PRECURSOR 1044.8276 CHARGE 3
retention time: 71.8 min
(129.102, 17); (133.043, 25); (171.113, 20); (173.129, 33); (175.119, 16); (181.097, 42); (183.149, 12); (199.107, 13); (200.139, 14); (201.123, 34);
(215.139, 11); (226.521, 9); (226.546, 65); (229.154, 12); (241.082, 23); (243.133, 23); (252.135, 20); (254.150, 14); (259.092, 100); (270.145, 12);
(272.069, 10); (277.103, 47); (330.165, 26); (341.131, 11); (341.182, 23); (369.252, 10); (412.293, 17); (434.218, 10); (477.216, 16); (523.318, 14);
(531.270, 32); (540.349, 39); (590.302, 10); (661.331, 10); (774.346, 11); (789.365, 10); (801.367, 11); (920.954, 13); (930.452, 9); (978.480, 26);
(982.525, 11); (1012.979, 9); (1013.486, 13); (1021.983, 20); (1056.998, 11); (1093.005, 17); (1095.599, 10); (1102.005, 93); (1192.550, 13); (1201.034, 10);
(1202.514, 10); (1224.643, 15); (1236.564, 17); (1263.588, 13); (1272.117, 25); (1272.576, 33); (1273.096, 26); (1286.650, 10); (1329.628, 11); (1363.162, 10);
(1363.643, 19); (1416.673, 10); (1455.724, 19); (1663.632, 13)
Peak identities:
mz,ion
277.103,y2
477.216,y4
590.302,y5
661.331,y6
200.139,b2
412.293,b4
540.349,b5
982.525,b9
1095.599,b10
1224.643,b11
1455.724,b13
920.954,b17++
978.480,b18++
1021.983,b19++
1102.005,b20++
1201.034,b22++
1236.564,b23++
1272.117,b24++
259.092,y2-H2O
523.318,b5-NH3
1012.979,b19-H2O++
1013.486,b19-NH3++
1093.005,b20-H2O++
1192.550,b22-NH3++
1263.588,b24-NH3++
1363.162,b26-H2O++
1363.643,b26-NH3++
171.113,internal PT-CO
173.129,internal IS-CO
181.097,internal PT-H2O
199.107,internal PT
201.123,internal IS
215.139,internal LE-CO
243.133,internal LE
252.135,internal PTA-H2O
270.145,internal PTA
330.165,internal TDL
341.182,internal PTAA
133.043,C(cam) immonium
Best hit: AKVLQPETDLEC[+57.0215]AKDAADSC[+57.0215]PTAAISIEE, probability 99%
Modifications: carbamidomethylation on C12 and carbamidomethylation on C20
Chemical formula: C130H214N34O51S2
Calculated mass: 3131.4639 Da
Intensity explained: 69%
Backbone bonds with an ion: 16 of 28
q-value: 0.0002
Source protein: Ferredoxin (CBS1_07995, A0ABX5QT23)
Order not shown by the fragments: A1-K2, V3-L4, P6-D9, C12-A13, K14-A17, P21-T22, S26-I27

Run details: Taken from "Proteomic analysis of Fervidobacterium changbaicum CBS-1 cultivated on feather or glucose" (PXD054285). The analysed material came from Fervidobacterium changbaicum. Sample details: strain: CBS-1; genome: CP026721. The peptides result from digestion with trypsin. Analysis was carried out on Orbitrap Exploris 480.